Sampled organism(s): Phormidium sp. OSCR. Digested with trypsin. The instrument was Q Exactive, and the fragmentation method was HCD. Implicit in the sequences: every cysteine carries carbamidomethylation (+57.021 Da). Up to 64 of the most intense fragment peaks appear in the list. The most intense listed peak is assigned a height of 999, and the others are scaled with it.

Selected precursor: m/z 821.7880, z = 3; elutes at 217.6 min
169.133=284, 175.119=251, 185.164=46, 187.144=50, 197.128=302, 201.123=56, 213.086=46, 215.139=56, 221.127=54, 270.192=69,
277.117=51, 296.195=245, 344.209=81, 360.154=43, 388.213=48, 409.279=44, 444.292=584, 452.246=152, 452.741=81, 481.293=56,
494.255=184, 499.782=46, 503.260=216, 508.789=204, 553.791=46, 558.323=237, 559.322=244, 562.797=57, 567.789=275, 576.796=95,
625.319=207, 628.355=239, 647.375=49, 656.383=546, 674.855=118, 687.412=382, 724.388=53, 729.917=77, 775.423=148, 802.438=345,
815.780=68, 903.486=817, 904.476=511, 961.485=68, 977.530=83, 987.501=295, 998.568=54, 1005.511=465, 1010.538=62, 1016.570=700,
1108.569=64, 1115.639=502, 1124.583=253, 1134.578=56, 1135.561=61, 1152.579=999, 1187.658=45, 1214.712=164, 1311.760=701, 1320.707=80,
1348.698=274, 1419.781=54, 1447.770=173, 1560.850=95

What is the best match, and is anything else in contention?
RLPNFFETFPVVLTDKDGIVR
Confidence in the match: 0.99

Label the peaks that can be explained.
169.133 internal-PV-CO; 175.119 y1+; 187.144 internal-LT-CO; 197.128 internal-PV; 215.139 internal-LT; 270.192 b2+; 277.117 internal-FE; 296.195 internal-PVV; 344.209 y6++; 388.213 b6++; 409.279 internal-PVVL; 444.292 y4+; 452.246 y8++; 452.741 b7++; 494.255 b8-H2O++; 499.782 y9-H2O++; 503.260 b8++; 508.789 y9++; 558.323 y10++; 559.322 y5+; 567.789 b9-H2O++; 576.796 b9++; 625.319 b10++; 628.355 b5+; 647.375 y12-H2O++; 656.383 y12++; 674.855 b11++; 687.412 y6+; 724.388 b12++; 729.917 y13++; 775.423 b6+; 802.438 y7+; 815.780 prec-H2O+++; 903.486 y8+; 987.501 b8-H2O+; 998.568 y9-H2O+; 1005.511 b8+; 1016.570 y9+; 1115.639 y10+; 1124.583 a9+; 1134.578 b9-H2O+; 1135.561 b9-NH3+; 1152.579 b9+; 1214.712 y11+; 1311.760 y12+; 1320.707 a11+; 1348.698 b11+; 1419.781 a12+; 1447.770 b12+; 1560.850 b13+